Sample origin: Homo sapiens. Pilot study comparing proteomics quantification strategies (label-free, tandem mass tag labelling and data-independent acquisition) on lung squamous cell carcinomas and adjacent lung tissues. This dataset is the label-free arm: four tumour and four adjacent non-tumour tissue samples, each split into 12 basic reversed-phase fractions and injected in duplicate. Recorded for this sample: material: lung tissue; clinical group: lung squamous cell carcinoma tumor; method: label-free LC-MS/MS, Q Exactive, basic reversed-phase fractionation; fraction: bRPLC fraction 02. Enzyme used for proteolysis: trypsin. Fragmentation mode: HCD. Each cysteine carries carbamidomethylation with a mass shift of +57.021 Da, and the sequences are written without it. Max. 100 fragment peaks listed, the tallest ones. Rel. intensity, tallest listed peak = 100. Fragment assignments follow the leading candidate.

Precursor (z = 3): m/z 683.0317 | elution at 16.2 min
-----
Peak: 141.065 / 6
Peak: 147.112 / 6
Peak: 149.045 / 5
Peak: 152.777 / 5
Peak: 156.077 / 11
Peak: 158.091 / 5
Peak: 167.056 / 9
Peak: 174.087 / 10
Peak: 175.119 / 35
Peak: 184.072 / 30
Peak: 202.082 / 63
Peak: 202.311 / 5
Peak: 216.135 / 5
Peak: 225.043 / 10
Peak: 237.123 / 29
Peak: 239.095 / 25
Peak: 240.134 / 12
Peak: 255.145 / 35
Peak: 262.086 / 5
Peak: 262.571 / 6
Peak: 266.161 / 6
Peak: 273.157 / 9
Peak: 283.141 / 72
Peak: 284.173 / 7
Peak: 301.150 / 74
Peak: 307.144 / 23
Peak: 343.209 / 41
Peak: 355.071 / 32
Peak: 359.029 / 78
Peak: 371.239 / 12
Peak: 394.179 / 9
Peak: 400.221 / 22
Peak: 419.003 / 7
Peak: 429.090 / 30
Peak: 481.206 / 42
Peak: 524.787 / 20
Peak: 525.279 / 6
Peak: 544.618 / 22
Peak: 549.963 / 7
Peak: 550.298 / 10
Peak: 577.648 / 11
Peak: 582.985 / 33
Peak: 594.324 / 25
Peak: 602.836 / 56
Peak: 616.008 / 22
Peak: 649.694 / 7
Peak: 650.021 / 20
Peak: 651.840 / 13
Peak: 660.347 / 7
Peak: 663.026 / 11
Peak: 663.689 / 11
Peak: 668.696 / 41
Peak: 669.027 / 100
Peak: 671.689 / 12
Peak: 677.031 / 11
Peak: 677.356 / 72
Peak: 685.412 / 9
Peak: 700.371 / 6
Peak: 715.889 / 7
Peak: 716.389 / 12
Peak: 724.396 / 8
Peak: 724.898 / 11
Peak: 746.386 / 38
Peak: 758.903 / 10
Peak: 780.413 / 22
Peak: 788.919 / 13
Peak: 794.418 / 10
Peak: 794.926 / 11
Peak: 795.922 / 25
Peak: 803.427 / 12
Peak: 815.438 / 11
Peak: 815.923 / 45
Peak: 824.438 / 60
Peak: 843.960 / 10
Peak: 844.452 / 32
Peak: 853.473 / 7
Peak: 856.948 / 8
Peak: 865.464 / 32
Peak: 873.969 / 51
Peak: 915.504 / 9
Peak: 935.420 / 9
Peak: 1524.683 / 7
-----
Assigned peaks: 175.119 [y(1)] | 371.239 [y(3)] | 685.412 [y(6)] | 343.209 [y(6)^2] | 524.787 [y(9)^2] | 602.836 [y(10)^2] | 660.347 [y(11)^2] | 724.396 [y(12)^2] | 788.919 [y(13)^2] | 824.438 [y(14)^2] | 873.969 [y(15)^2] | 582.985 [y(15)^3] | 616.008 [y(16)^3] | 202.082 [b(2)] | 301.150 [b(3)] | 400.221 [b(4)] | 158.091 [y(1)-NH3] | 594.324 [y(10)-NH3^2] | 651.840 [y(11)-NH3^2] | 715.889 [y(12)-NH3^2] | 780.413 [y(13)-NH3^2] | 815.438 [y(14)-H2O^2] | 815.923 [y(14)-NH3^2] | 865.464 [y(15)-NH3^2] | 184.072 [b(2)-H2O] | 283.141 [b(3)-H2O] | 174.087 [a(2)] | 273.157 [a(3)] | 677.031 [precursor-H2O^3] | 677.356 [precursor-NH3^3] | 716.389 [y(12)-NH3^2 isotope] | 724.898 [y(12)^2 isotope]
Candidate: (carb)-GTVVAEKDRPHEGTRPVR (99%)
Molecular formula: C85H143N31O28
Calculated monoisotopic mass: 2046.0719 Da
Protein's organism: Homo sapiens
Precursor neutral mass: 2046.073 Da